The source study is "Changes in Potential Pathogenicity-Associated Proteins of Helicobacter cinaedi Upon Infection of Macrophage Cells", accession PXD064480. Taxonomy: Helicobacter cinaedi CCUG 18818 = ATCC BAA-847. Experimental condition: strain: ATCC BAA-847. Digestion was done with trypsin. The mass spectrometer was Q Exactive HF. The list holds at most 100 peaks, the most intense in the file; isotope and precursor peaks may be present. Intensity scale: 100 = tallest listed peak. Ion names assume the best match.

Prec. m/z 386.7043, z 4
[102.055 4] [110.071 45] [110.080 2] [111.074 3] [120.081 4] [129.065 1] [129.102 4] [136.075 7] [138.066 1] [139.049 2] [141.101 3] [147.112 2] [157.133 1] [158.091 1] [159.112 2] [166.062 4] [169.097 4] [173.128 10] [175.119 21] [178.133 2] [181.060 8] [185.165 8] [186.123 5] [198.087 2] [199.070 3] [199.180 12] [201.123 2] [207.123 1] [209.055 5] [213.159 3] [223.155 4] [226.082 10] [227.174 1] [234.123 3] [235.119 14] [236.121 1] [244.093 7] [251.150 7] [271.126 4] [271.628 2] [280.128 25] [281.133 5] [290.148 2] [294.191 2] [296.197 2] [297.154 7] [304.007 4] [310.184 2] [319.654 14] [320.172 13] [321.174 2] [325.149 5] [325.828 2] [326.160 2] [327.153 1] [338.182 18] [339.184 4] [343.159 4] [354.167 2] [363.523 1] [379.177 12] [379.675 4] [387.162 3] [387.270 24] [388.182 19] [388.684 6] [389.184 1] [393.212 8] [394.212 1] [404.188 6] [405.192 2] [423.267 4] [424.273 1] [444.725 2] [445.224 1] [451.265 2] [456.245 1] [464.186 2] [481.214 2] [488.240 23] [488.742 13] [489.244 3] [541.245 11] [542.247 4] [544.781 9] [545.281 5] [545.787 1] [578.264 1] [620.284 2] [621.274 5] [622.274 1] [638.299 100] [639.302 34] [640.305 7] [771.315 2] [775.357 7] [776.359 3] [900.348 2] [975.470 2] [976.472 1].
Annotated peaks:
102.055,a1
110.071,Imm-H
111.074,Imm-H M+1
158.091,y1-NH3
173.128,int. IS-CO
175.119,y1
185.165,int. VL-CO
199.180,int. LI-CO
201.123,int. IS
207.123,int. HP-CO
213.159,int. VL
223.155,int. LH-CO
226.082,b2-H2O
227.174,int. LI
235.119,int. HP
236.121,int. HP M+1
244.093,b2
251.150,int. LH
271.126,y4++
271.628,y4++ M+1
290.148,y2
319.654,y5++
320.172,int. SLH-H2O
321.174,int. SLH-H2O M+1
325.149,b3-H2O
325.828,y8+++
326.160,y8+++ M+1
338.182,int. SLH
339.184,int. SLH M+1
343.159,b3
363.523,y9+++
379.177,y6-H2O++
379.675,y6-H2O++ M+1
404.188,y3
405.192,y3 M+1
444.725,y7++
445.224,y7++ M+1
451.265,int. ISLH
456.245,b4
464.186,int. PHND
488.240,y8++
488.742,y8++ M+1
489.244,y8++ M+2
541.245,y4
542.247,y4 M+1
544.781,y9++
545.281,y9++ M+1
545.787,y9++ M+2
620.284,y5-H2O
621.274,y5-NH3
622.274,y5-NH3 M+1
638.299,y5
639.302,y5 M+1
640.305,y5 M+2
775.357,y6
776.359,y6 M+1
975.470,y8
976.472,y8 M+1
First choice: ENVLISLHPHNDR
Certainty: almost certain, 99%
Mods: none | Precursor error: -1.4 ppm | Explained intensity: 72% | Backbone bonds with an ion: 11 of 12 | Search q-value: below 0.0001 | Species: Helicobacter cinaedi | Observed mass: 1542.788 Da